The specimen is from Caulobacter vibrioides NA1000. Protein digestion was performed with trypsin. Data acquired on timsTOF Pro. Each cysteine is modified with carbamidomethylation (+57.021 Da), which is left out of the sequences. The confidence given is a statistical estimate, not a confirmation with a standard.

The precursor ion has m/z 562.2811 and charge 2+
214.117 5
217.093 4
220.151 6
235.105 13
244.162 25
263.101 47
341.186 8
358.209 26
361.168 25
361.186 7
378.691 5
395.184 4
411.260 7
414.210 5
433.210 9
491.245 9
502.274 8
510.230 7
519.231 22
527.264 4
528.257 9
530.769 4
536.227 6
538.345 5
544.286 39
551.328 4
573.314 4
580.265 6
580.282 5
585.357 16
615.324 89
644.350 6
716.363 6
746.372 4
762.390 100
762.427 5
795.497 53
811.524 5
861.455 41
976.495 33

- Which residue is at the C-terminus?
  K, lysine.

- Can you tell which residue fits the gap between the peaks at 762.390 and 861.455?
  Gap 99.065: valine (V), residue mass 99.068.

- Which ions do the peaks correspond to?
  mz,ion
244.16,y2
358.21,y3
544.29,y4
615.32,y5
762.39,y6
861.46,y7
976.50,y8
263.10,b2
580.28,b5
341.19,y3-NH3
527.26,y4-NH3
235.11,a2
433.21,int. DVFA
519.23,int. FAWN

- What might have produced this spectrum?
  FDVFAWNPK
Confidence: 0.99
Other possibilities: none found

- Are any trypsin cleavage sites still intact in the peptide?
  None present.

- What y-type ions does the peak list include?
  y2, y3, y4, y5, y6, y7 and y8.